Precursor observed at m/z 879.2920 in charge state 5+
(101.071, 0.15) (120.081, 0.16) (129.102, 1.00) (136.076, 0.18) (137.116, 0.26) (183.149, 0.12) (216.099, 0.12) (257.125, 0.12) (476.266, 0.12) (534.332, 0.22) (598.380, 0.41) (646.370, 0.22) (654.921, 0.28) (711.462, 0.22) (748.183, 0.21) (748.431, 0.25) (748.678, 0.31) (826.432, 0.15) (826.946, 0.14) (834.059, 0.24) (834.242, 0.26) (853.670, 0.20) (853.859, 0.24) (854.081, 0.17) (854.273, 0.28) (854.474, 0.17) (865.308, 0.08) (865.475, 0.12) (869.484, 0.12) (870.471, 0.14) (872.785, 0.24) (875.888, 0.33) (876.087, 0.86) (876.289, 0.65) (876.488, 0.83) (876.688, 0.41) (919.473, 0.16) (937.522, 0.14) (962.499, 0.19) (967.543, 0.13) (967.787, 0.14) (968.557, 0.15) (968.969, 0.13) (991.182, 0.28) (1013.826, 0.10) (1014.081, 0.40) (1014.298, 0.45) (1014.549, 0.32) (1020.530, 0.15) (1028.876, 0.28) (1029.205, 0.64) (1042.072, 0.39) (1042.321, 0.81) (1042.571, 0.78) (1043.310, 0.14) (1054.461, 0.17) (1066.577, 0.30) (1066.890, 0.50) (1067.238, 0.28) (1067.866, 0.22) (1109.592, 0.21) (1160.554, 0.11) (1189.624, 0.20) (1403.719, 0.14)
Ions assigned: y4 476.27; y6 646.37; y9 919.47; y13 1403.72; y26^3 991.18; y27^3 1028.88; y28^3 1066.58; y38^5 853.67; b10^2 534.33; b11^2 598.38; b12^2 654.92; b13^2 711.46; parent-NH3^5 875.89; F immonium 120.08; parent-NH3^5 M+1 876.09; parent-NH3^5 M+2 876.29; parent-NH3^5 M+3 876.49; y27^3 M+1 1029.21
Likeliest peptide: KVLGEKGKNIKIISKIENHEGVRRFDEILEASDGIMVAR
How sure: possible
Also possible: none close
Measured neutral mass: 4391.424 Da

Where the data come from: The sample originates from Homo sapiens. Conditions of this sample: strain: MCF-7; material: cell lysate; method: SILAC, Q Exactive; silac pair: MCF-7 vs MCF-7 control. Proteins were subjected to digestion with trypsin. Fragmentation by HCD.